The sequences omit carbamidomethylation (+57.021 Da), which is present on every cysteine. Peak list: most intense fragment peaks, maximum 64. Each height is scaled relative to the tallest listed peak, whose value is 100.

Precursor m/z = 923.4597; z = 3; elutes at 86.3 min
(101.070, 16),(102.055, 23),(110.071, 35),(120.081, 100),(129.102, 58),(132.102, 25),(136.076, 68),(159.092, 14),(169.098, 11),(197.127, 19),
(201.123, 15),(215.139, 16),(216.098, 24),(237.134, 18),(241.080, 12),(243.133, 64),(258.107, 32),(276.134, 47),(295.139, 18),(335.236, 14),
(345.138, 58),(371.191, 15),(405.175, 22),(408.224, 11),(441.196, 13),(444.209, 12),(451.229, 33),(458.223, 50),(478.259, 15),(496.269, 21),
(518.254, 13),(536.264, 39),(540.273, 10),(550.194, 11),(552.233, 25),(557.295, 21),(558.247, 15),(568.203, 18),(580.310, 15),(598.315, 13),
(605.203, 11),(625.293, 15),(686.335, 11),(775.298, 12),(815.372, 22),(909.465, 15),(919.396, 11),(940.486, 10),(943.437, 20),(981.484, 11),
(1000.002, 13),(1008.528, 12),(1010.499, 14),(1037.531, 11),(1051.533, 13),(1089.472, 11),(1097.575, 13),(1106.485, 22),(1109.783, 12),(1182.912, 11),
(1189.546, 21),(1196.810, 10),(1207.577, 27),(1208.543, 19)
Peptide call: TNEIVEEQYTPQSLATLESVFQEL (confidence 0.90)
Modifications: none
Calculated mass: 2767.3440 Da
Intensity explained: 58%
Bond coverage: 10 of 23
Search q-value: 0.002
Protein: Secretogranin-2 (Scg2, Q03517)
Protein positions: 184-207
Taxon: Mus musculus
Observed mass: 2767.357 Da
Residues the ladder does not order: T1-N2, T10-V20, F21-E23
Annotation: Q immonium (101.07), E immonium (102.06), F immonium (120.08), y1 (132.10), Y immonium (136.08), int(TL-H2O) (197.13), int(SL) (201.12), int(TL) (215.14), b2 (216.10), y2-H2O (243.13), int(EQ) (258.11), int(FQ) (276.13), b3 (345.14), y3-H2O (371.19), int(FQE) (405.18), b4-NH3 (441.20), b4 (458.22), y4-H2O (518.25), y4 (536.26), b5-NH3 (540.27), b5 (557.30), int(PQSLAT) (598.32), b6 (686.34), b7 (815.37), b8 (943.44), b9-NH3 (1089.47), b9 (1106.49), b10-H2O (1189.55)

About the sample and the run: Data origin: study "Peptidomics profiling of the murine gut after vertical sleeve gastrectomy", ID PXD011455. Organism: Mus musculus. Recorded for this sample: extract: 80% acetonitrile supernatant, HLB solid phase extraction, reduced and alkylated peptides. Take into account that no protease digestion was applied to these peptides. Instrument = Q Exactive.